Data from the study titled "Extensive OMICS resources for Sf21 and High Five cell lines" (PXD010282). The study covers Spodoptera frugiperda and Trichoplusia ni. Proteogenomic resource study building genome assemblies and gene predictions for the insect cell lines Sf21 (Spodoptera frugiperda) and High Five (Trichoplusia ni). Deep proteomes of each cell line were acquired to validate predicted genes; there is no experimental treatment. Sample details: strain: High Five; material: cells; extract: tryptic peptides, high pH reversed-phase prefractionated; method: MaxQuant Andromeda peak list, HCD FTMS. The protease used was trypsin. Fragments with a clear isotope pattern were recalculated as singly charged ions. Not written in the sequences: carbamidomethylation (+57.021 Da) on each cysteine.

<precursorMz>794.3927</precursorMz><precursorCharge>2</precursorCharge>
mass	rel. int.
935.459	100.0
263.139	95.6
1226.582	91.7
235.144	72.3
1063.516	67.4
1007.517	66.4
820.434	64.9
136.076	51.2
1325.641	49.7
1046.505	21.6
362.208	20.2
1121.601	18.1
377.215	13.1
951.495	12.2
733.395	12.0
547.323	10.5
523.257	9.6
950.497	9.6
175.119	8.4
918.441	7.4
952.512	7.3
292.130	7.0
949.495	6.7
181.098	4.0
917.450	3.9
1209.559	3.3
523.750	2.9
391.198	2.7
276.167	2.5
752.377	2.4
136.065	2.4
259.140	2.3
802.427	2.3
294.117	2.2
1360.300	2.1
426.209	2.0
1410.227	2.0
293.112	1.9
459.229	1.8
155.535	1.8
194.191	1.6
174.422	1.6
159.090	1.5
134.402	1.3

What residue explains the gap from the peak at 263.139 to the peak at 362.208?
Subtraction gives 99.069, which matches the residue mass of valine (V) (99.068).

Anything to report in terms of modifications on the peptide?
Modified: yes (deamidation on N6).

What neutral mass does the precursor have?
Subtract 1.00728 from the m/z and multiply the result by 2: 1586.771 Da.

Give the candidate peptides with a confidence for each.
VYVYQN(+0.98)SWGITTR
Match confidence: 99%
Runners-up: n/a

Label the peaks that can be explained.
136.076 (immonium Y) | 159.090 (immonium W) | 175.119 (y1) | 235.144 (a2) | 259.140 (y2-NH3) | 263.139 (b2) | 276.167 (y2) | 292.130 (internal-YQ) | 362.208 (b3) | 377.215 (y3) | 391.198 (internal-VYQ) | 459.229 (y8-H2O 2+) | 523.257 (y9-H2O 2+) | 523.750 (y9-NH3 2+) | 547.323 (y5) | 733.395 (y6) | 802.427 (y7-H2O) | 820.434 (y7) | 917.450 (y8-H2O) | 918.441 (y8-NH3) | 935.459 (y8) | 1063.516 (y9) | 1209.559 (y10-NH3) | 1226.582 (y10) | 1325.641 (y11)

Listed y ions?
y1, y2, y3, y5, y6, y7, y8, y9, y10 and y11.

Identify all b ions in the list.
b2 and b3.

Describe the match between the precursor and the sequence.
The expected m/z is 794.3937, making the error -1.3 ppm.

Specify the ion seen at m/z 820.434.
Peak at m/z 820.434, assigned y7: the last 7 residues (SWGITTR), charge 1+.